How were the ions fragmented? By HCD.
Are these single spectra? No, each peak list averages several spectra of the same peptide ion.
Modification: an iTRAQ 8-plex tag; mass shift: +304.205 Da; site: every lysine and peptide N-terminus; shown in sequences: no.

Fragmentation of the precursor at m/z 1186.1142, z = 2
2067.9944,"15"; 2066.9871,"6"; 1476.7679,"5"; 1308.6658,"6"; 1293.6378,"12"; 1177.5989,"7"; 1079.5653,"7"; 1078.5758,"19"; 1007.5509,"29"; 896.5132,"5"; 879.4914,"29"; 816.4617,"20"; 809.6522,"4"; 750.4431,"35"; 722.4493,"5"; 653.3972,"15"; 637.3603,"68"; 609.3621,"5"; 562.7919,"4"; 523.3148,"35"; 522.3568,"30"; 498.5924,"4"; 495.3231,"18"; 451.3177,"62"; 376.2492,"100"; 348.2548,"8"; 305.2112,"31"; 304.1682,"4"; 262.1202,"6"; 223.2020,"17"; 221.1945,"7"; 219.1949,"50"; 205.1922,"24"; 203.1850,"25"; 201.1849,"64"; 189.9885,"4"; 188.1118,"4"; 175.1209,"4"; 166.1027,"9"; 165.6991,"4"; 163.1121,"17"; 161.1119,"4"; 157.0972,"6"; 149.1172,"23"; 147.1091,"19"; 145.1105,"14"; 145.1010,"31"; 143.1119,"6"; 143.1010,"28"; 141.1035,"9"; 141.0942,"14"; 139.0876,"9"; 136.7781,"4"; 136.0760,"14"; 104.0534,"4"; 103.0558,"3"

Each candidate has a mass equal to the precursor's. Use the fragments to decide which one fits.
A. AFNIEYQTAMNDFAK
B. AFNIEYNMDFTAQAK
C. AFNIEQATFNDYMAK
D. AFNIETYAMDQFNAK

(C)
b and y ions with a match: 7 for A, 7 for B, 12 for C and 7 for D.

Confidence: 0.99
Peak identities:
376.25: b1
637.36: b3
451.32: y1
523.31: b2
750.44: b4
305.21: cleaved tag
522.36: y2
1007.55: b6
879.49: b5
816.46: y4
1078.58: b7
495.32: a2
653.40: y3
136.08: imm. Y
1293.64: y8
348.25: a1
1177.60: parent-17(2+)
1079.57: b7 iso1
1308.67: b9-18
262.12: internal-FN
722.45: a4
609.36: a3
104.05: imm. M